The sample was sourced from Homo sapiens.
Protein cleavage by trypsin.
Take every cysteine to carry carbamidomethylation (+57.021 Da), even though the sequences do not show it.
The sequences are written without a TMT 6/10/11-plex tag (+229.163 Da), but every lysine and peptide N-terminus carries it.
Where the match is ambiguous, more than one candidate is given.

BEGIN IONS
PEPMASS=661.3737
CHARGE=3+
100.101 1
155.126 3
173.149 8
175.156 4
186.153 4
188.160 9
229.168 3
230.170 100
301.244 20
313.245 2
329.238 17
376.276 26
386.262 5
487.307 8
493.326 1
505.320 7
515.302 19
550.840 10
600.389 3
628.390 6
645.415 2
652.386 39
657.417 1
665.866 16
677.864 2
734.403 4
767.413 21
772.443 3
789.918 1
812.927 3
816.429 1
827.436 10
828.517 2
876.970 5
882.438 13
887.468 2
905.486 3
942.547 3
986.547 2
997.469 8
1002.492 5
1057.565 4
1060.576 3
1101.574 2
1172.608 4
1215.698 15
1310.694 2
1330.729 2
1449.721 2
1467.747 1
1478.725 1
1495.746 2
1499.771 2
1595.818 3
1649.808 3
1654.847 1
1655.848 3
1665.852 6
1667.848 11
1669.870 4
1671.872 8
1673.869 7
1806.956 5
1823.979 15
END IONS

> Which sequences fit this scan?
{"VGELKDDDFEK": "99%"}

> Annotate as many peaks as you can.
[(230.170, "whole tag"), (301.244, "a1"), (329.238, "b1"), (376.276, "y1"), (386.262, "b2"), (487.307, "a3"), (493.326, "b5(2+)"), (505.320, "y2"), (515.302, "b3"), (550.840, "b6(2+)"), (600.389, "a4"), (628.390, "b4"), (652.386, "y3"), (657.417, "internal-GELK"), (665.866, "b8(2+)"), (677.864, "y7(2+)"), (734.403, "y8(2+)"), (767.413, "y4"), (789.918, "y9-H2O(2+)"), (827.436, "y10(2+)"), (882.438, "y5"), (997.469, "y6"), (1215.698, "b7"), (1330.729, "b8")]